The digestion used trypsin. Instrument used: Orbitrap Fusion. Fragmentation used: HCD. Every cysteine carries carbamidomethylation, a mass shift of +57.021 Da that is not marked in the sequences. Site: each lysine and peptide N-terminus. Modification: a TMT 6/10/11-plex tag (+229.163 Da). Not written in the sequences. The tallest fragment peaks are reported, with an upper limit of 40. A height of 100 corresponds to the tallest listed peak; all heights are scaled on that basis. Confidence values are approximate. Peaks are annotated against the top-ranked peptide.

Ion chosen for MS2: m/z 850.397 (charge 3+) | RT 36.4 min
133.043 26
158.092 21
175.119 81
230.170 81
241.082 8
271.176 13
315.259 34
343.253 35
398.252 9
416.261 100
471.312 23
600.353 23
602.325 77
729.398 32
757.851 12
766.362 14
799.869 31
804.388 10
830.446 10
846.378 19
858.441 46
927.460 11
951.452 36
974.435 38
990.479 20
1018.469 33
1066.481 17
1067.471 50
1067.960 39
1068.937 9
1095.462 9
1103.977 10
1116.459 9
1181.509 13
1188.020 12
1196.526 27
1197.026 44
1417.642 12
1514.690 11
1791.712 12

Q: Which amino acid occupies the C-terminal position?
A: Arginine, R.

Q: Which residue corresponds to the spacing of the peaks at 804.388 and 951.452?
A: The gap equals 147.064 and corresponds to phenylalanine (F), which has a residue mass of 147.068.

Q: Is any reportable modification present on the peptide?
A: No, there is none to report.

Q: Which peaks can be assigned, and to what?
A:
y1 +R 175.119
y3 +QL 416.261
y5 +AD 602.325
y7 +SD 804.388
y8 +F 951.452
y9 +D 1066.481
y10 +D 1181.509
y13 2+ +PPR 766.362
y14 2+ +C 846.378
y18 2+ 1103.977
b1 +I 343.253
b2 +Q 471.312
b3 +E 600.353
b4 +E 729.398
b5 +E 858.441
b6 +C 1018.469
b11 2+ 799.869
b14 2+ +FSD 974.435
b16 2+ +AD 1067.471
y1-NH3 158.092
y2-NH3 271.176
y3-H2O 398.252
y12-NH3 1417.642
y13-NH3 1514.690
y13-NH3 2+ 757.851
y18-NH3 2+ 1095.462
a1 315.259
a5 830.446
a6 990.479
immonium C(cam) 133.043
cleaved tag 230.170

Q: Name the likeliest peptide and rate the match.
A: IQEEECPPRDDFSDADQLR 0.99

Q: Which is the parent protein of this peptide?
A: NEDD4 family-interacting protein 2 (NDFIP2, Q9NV92), residues 208 to 226.

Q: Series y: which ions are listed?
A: y1, y3, y5, y7, y8, y9, y10, y13, y14 and y18.

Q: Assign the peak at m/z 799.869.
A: Assignment for m/z 799.869: b11 2+, i.e. the first 11 residues (IQEEECPPRDD), charge 2+.

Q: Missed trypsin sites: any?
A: Cleavage was missed after R9, for a total of 1.